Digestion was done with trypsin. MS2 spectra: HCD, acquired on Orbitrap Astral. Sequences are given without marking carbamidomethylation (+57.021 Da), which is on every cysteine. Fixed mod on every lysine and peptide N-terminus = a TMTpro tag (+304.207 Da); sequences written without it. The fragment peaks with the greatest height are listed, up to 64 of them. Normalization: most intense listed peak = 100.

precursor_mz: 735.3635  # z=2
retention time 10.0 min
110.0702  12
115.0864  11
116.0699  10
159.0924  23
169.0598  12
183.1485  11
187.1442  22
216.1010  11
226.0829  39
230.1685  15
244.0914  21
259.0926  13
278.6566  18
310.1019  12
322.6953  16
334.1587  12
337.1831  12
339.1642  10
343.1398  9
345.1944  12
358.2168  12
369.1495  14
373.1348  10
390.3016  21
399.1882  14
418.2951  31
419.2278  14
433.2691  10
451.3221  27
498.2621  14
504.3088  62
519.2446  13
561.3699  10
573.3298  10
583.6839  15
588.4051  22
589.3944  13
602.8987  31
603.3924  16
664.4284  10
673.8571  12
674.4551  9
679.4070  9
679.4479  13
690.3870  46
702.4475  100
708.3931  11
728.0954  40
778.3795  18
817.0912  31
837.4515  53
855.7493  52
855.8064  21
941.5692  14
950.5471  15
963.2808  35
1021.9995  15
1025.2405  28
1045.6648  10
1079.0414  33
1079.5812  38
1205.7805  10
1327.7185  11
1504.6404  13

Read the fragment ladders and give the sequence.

Precursor m/z = 735.3635, charge = 2+, neutral mass = 1468.712 Da.

The b ions, taken from the N-terminus, build up from a proton (1.007):
b1 433.2691: +432.2618 = Q with the terminal +304.21
b2 504.3088: +71.0397 = A
b3 690.3870: +186.0782 = W
b4 837.4515: +147.0645 = F
b5 950.5471: +113.0956 = L/I
b6 1079.5812: +129.0341 = E
Remainder from the last b ion to MH+ minus water: 372.13 = unidentified residues

Partial sequence: QAWFLE<372.13>. Read L as L or I.

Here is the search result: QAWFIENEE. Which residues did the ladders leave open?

372.13: NEE, 372.128 by calculation
Calculated mass 1468.716 Da; observed 1468.712 Da.

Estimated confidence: confident, 98%
Peak identities: W immonium 159.09; y2-H2O 259.09; y3-H2O 373.13; b1 433.27; b2 504.31; b3 690.39; b4 837.45; b5 950.55; b6 1079.58